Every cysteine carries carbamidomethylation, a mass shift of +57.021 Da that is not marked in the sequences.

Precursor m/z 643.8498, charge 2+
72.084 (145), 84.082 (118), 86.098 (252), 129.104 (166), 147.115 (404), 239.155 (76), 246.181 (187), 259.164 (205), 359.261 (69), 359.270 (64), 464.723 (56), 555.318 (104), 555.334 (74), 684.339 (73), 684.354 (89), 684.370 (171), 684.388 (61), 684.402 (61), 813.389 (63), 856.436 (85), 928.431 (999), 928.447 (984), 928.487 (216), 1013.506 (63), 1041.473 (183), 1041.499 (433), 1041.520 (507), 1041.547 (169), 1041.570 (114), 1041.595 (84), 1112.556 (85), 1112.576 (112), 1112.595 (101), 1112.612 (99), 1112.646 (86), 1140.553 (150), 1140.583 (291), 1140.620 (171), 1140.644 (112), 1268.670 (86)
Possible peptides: {"VRDLAEEDLVK": "very strong, 99%"}
Modifications: none
Calculated mass: 1285.6878 Da
Mass error: -2.1 ppm
Intensity explained: 45%
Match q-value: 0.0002
Source protein: Small ribosomal subunit protein uS13 (rpsM, A0ABM9GRA0)
Position in protein: 45-55
Observed mass: 1285.685 Da
Order not fixed by the main ion series: V1-A5, E7-D8
Fragment ions: 84.082 (imm(K-17)); 86.098 (imm(L/I)); 147.115 (y1); 239.155 (b2-17); 246.181 (y2); 359.261 (y3); 464.723 (b8(2+)); 555.318 (b5); 684.370 (b6); 928.431 (b8); 1013.506 (y9-18); 1041.520 (b9); 1112.595 (a10); 1140.583 (b10)

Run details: Taxon: Streptomyces globisporus. The sample: material: mycelium; setting: rhizosphere isolate of wild medicinal plants; medium: ISP-4 broth; time: 3 days growth; extract: intracellular proteins, tryptic digest. Enzyme: trypsin. Data were collected on TripleTOF 5600.